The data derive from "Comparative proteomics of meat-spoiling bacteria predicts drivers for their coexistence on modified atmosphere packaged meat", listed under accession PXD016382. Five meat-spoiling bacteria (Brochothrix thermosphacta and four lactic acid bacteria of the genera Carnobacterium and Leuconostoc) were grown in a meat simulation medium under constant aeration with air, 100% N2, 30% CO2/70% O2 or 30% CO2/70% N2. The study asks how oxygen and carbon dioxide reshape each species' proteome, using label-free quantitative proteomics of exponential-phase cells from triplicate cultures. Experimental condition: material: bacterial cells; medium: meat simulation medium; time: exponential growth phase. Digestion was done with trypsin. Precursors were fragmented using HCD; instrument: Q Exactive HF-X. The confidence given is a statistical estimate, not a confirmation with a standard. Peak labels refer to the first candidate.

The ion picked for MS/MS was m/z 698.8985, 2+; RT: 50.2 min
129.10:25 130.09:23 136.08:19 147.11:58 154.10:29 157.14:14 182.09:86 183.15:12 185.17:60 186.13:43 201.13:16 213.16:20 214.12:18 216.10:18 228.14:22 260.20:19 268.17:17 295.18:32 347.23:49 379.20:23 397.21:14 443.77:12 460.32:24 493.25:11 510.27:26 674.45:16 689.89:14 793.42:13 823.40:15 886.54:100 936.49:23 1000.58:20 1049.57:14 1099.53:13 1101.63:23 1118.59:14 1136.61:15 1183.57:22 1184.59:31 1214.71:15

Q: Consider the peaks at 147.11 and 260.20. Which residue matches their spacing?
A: Observed difference: 113.09. Matching residue: leucine or isoleucine (L/I). Residue mass: 113.08.

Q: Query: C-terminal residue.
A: The residue is lysine (K).

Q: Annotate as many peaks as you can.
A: y1+ 147.11, y2+ 260.20, y3+ 347.23, y4+ 460.32, y6+ 674.45, y8+ 886.54, y8++ 443.77, y9+ 1000.58, y10+ 1101.63, y11+ 1214.71, b4+ 397.21, y1-H2O+ 129.10, y1-NH3+ 130.09, b4-H2O+ 379.20, b5-H2O+ 493.25, a3+ 268.17, parent-H2O++ 689.89, IS internal 201.13, TN internal 216.10

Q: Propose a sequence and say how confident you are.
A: [-17.0265]-QAITNPDTIISIK (prob. 99%)

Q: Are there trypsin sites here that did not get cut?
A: Zero.

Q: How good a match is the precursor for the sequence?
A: The m/z should be 698.8877 in theory, so the error is +15.4 ppm.

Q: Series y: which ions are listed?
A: y1, y2, y3, y4, y6, y8, y9, y10 and y11.